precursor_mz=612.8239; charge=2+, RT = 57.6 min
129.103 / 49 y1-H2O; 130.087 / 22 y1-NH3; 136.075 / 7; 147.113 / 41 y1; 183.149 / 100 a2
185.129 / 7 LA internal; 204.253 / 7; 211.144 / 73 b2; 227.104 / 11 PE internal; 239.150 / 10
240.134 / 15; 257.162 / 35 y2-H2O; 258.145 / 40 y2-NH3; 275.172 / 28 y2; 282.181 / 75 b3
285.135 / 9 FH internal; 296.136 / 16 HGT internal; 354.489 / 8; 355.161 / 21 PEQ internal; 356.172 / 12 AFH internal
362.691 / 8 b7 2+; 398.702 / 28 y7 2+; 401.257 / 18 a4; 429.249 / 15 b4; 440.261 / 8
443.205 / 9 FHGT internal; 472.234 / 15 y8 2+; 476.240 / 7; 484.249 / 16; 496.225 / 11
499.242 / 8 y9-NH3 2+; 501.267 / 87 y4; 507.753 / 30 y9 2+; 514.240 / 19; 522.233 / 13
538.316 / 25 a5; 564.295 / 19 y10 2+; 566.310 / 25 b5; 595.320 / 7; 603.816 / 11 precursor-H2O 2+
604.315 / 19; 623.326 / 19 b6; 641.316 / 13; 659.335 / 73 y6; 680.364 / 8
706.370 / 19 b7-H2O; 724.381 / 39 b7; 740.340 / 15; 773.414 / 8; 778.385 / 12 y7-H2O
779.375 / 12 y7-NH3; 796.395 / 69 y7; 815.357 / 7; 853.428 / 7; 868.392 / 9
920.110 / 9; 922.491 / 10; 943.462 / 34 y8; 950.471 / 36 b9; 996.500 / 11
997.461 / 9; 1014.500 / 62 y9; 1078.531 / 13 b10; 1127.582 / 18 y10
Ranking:
  PLAFHGTPEQK 0.99
Modifications: none
Molecular formula: C56H85N15O16
Error: +2.8 ppm
Cleavages seen: 9 of 10
Protein match: Beta-hexosaminidase subunit alpha (Hexa, P29416)
Species: Mus musculus
Residues the ladder does not order: P8-E9

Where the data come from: The biological material was derived from Mus musculus. The peptides result from digestion with trypsin. The instrument was Orbitrap Exploris 480, and the fragmentation method was HCD.